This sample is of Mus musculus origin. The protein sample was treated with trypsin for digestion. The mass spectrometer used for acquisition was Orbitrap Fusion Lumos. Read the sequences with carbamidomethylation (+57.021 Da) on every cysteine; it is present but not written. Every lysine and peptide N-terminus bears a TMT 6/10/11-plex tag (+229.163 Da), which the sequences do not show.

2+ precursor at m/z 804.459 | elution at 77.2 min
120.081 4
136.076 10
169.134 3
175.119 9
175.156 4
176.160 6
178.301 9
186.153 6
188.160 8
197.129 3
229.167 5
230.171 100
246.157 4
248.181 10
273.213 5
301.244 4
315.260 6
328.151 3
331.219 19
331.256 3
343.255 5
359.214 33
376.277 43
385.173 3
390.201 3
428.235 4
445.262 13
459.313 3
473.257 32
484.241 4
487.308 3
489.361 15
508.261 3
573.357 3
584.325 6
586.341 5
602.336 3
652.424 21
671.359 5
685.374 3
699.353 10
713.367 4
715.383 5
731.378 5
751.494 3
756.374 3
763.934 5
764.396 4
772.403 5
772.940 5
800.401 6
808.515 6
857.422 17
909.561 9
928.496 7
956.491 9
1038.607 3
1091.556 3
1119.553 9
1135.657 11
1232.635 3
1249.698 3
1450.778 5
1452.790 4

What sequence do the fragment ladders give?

The neutral mass of the precursor (m/z 804.459, 2+) is 1606.903 Da.

From a start of water plus a proton (19.018), the y ions read from the C-terminal end:
y1 376.277: +357.259 = K(+229.16)
y2 489.361: +113.084 = L/I
y3 652.424: +163.063 = Y
y4 751.494: +99.070 = V
y5 808.515: +57.021 = G
y6 909.561: +101.046 = T
y7 1038.607: +129.046 = E
y8 1135.657: +97.050 = P
y9 1249.698: +114.041 = N
MH+ minus the last y ion: 358.21 = E with the terminal +229.16

Starting from a proton (1.007), the b series reads from the N-terminus:
b1 359.214: +358.207 = E with the terminal +229.16
b2 473.257: +114.043 = N
b4 699.353: +226.096 = a gap that may be E + P (this step gives no order)
b5 800.401: +101.048 = T
b6 857.422: +57.021 = G
b7 956.491: +99.069 = V
b8 1119.553: +163.062 = Y
b9 1232.635: +113.082 = L/I
From the last b ion up to MH+ less water: 357.27 = K(+229.16)

The sequence assigned to this spectrum is ENPETGVYIK, and its computed mass is 1606.897 Da. The ladders do not distinguish L from I.

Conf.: very strong
Fragment annotation:
y1 376.28
y2 489.36
y3 652.42
y4 751.49
y5 808.52
y6 909.56
y7 1038.61
y8 1135.66
y9 1249.70
b1 359.21
b2 473.26
b4 699.35
b5 800.40
b6 857.42
b7 956.49
b8 1119.55
b9 1232.64
a1 331.22
a2 445.26
a4 671.36
a5 772.40
a7 928.50
a8 1091.56
int(PET) 328.15
int(PETG) 385.17
int(PETGV) 484.24
Y immonium 136.08
whole tag 230.17